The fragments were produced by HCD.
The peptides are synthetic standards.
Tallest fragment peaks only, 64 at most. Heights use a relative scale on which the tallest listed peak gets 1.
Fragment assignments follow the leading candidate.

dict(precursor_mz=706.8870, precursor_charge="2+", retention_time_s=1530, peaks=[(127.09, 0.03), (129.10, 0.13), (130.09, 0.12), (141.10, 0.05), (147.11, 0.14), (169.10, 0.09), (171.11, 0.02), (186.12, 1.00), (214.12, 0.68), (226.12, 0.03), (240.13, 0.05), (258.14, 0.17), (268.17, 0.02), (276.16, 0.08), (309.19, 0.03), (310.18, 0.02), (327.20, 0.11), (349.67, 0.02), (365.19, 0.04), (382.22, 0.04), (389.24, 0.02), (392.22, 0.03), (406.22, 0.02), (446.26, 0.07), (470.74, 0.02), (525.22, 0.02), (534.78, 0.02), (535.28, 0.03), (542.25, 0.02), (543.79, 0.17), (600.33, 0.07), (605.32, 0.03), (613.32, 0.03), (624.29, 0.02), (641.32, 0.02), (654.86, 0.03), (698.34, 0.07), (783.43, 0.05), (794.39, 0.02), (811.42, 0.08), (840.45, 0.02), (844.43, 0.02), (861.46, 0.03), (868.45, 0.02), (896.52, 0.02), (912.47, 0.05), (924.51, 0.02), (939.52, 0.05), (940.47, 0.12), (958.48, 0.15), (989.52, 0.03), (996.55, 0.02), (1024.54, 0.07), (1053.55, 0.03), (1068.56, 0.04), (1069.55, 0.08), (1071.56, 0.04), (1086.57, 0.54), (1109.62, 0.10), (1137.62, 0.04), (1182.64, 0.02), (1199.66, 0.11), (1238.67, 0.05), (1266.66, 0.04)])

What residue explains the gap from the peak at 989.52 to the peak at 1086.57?
The distance between the peaks is 97.05, which fits the residue mass of proline (P), 97.05.

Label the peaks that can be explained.
y1-H2O: 129.10
y1-NH3: 130.09
y1: 147.11
internal GL: 171.11
a2: 186.12
b2: 214.12
internal PQ: 226.12
y2-H2O: 258.14
y2: 276.16
b3-H2O: 309.19
b3-NH3: 310.18
b3: 327.20
internal PQR: 382.22
y3: 389.24
y4: 446.26
y9-H2O^2: 534.78
internal PQRC(cam): 542.25
y9^2: 543.79
y10^2: 600.33
internal PQRC(cam)V: 641.32
internal PQRC(cam)VG: 698.34
a7: 840.45
y7-NH3: 844.43
y7: 861.46
b7: 868.45
y8: 989.52
b9: 1024.54
y9-H2O: 1068.56
y9-NH3: 1069.55
y9: 1086.57
a10: 1109.62
b10: 1137.62
y10-NH3: 1182.64
y10: 1199.66
a11: 1238.67
b11: 1266.66

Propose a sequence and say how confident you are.
NVLPQRC(cam)VGLEK
Probability correct: 99%

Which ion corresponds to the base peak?
The signal at m/z 186.12 corresponds to a2, namely the first 2 residues (NV), charge 1+, minus CO.

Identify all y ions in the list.
y1, y2, y3, y4, y7, y8, y9 and y10.

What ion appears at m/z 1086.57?
The peak at m/z 1086.57 is y9: the last 9 residues (PQRCVGLEK), charge 1+.

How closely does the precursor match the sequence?
Calculated m/z 706.8876 implies an error of -0.8 ppm.